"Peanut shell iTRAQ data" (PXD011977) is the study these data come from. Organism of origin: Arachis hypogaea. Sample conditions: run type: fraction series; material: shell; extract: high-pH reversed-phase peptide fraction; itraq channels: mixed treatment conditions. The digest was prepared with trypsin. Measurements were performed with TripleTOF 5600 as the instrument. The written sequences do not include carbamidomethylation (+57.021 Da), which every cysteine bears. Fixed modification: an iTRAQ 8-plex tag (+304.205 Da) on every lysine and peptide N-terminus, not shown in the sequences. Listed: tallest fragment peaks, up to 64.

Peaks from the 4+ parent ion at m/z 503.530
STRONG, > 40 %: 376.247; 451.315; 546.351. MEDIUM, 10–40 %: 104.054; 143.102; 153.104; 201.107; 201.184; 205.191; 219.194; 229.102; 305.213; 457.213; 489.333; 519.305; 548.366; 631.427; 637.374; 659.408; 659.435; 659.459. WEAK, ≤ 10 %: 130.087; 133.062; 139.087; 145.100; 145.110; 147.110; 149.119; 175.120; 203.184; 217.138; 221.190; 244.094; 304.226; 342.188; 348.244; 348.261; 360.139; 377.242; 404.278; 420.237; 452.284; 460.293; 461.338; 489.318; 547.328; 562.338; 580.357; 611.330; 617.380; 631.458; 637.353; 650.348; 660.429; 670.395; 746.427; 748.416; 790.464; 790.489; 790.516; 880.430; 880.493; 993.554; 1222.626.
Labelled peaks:
451.315  y1
580.357  y2
637.374  y3
993.554  y6
611.330  y8++
376.247  b1
489.333  b2
546.351  b3
659.435  b4
790.489  b5
562.338  y2-H2O
748.416  y4-NH3
461.338  a2
360.139  internal MPM
104.054  Imm-M
305.213  intact tag
Top candidate: AIGLMPMIDQGEK
Confidence: 99%
Mods: only the fixed ones
Share of listed intensity explained: 44%
Bond coverage: 9 of 12
Residues the ladder does not order: P6-M7, I8-Q10